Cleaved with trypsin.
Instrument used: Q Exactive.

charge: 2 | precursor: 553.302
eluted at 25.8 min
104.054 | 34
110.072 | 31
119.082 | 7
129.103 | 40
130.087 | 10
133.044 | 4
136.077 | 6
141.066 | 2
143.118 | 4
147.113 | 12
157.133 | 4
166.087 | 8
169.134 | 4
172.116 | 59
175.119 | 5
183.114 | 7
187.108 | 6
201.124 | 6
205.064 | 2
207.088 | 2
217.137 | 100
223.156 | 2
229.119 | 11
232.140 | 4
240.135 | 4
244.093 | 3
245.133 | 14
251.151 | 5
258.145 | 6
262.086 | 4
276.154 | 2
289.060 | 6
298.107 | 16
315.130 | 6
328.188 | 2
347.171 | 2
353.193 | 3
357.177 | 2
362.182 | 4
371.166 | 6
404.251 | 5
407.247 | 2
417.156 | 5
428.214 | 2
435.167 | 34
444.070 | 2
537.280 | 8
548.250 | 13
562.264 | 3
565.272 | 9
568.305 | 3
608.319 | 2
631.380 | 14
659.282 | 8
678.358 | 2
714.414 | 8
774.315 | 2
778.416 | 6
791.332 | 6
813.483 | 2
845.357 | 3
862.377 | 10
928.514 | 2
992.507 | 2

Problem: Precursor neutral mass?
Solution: With 1.00728 as the proton mass, (m/z − 1.00728) × 2 = 1104.589 Da.

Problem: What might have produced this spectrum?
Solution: LDVM(+15.99)GGLKEK (very high, 99%)

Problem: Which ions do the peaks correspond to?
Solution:
* 104.054 = imm. M
* 129.103 = y1-H2O
* 130.087 = y1-NH3
* 147.113 = y1
* 201.124 = a2
* 229.119 = b2
* 258.145 = y2-H2O
* 276.154 = y2
* 328.188 = b3
* 404.251 = y3
* 631.380 = y6
* 714.414 = y7-CH4SO
* 778.416 = y7
* 813.483 = y8-CH4SO
* 928.514 = y9-CH4SO
* 992.507 = y9

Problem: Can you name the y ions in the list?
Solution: y1, y2, y3, y6, y7 and y9.

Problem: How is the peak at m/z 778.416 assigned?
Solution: m/z 778.416 is labelled y7, which refers to the last 7 residues (MGGLKEK), charge 1+.

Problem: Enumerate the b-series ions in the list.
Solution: b2 and b3.

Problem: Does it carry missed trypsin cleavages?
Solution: It contains 1, located after K8.